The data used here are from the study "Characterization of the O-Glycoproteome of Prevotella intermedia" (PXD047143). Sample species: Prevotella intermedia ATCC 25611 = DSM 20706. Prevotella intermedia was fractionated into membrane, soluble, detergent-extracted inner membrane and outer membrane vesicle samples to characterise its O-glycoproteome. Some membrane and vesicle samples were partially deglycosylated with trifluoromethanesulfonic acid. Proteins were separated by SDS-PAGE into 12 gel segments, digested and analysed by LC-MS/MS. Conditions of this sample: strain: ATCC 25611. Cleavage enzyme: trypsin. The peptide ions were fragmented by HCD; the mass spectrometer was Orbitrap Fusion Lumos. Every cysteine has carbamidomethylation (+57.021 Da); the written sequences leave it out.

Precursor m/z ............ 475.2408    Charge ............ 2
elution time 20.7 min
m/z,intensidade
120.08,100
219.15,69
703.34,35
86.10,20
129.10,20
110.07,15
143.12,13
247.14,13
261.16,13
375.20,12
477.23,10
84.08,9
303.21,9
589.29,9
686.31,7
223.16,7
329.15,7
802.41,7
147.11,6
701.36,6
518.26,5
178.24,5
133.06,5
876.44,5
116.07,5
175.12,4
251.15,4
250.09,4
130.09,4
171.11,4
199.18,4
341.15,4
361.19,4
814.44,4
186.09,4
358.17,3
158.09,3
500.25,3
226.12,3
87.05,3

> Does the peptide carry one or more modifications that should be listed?
Yes. Modification(s): methylation on E5.

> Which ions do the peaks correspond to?
84.08: K-NH3 immonium
87.05: N immonium
120.08: F immonium
129.10: y1-H2O
130.09: y1-NH3
147.11: y1
158.09: int(NA-CO)
186.09: int(NA)
219.15: a2
247.14: b2
261.16: y2
329.15: int(NAE[Methyl])
358.17: y3-NH3
361.19: b3
375.20: y3
500.25: y4-H2O
518.26: y4
589.29: y5
686.31: y6-NH3
703.34: y6
802.41: y7

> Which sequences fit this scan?
- FVNAE[Methyl]NNK - 90%

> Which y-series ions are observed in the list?
y1, y2, y3, y4, y5, y6 and y7.

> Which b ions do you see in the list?
b2 and b3.

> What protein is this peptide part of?
Trigger factor (tig, A0A2D3NDJ2), residues 260 to 267; the same sequence is also encoded elsewhere (other genes: 2).